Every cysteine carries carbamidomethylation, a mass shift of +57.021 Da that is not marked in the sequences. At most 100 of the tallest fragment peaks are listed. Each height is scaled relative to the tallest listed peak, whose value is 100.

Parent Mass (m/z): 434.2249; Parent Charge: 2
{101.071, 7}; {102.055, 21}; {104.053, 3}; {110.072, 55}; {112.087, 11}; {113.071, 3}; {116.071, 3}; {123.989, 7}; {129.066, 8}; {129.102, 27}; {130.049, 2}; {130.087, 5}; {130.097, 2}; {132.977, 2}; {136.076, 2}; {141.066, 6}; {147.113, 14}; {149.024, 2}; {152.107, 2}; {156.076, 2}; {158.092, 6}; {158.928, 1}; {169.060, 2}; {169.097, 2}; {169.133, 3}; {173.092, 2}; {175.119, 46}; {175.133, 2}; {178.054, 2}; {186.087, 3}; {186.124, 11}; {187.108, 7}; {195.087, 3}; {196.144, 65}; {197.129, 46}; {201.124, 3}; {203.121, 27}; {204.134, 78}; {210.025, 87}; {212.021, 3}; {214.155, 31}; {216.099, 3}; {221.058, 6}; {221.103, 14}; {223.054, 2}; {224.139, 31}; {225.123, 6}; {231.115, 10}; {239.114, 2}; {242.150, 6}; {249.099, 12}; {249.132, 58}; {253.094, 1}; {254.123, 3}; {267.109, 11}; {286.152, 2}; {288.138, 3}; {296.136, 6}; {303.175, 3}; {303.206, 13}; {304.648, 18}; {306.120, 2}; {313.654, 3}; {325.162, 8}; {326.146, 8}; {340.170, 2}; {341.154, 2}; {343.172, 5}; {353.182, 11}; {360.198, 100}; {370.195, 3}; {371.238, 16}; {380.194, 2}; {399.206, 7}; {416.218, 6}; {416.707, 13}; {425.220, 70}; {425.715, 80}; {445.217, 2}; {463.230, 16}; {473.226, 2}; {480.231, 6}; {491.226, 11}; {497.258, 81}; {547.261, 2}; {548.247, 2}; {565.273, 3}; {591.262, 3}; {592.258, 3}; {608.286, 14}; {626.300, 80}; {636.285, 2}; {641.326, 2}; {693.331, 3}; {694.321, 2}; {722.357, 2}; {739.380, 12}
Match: QLEHGQR (0.99)
Chemical formula: C35H58N14O12; Calculated monoisotopic mass: 866.4359 Da; Precursor mass error: -0.7 ppm; Matched intensity: 58%; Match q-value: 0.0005; Observed mass: 866.435 Da; Residues whose order the peaks leave open: none
Peak annotations:
y1: 175.12
y2: 303.18
y3: 360.20
y4: 497.26
y4(2+): 249.13
y5: 626.30
y5(2+): 313.65
y6: 739.38
y6(2+): 370.20
b2: 242.15
b5: 565.27
b6: 693.33
y1-NH3: 158.09
y2-NH3: 286.15
y3-NH3: 343.17
y4-NH3: 480.23
y5-H2O: 608.29
y5-H2O(2+): 304.65
y6-NH3: 722.36
b2-H2O: 224.14
b2-NH3: 225.12
b3-H2O: 353.18
b4-NH3: 491.23
b5-H2O: 547.26
b5-NH3: 548.25
a1: 101.07
a2: 214.16
precursor-H2O(2+): 425.22
precursor-NH3(2+): 425.72
internal-GQ: 186.09
internal-HG: 195.09
internal-EH-CO: 239.11
internal-EH-H2O: 249.10
internal-EH: 267.11
internal-LEH: 380.19
immonium E: 102.06
immonium H: 110.07
immonium R-NH3: 112.09

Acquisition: Digestion was done with trypsin. Measurements were performed with Q Exactive as the instrument.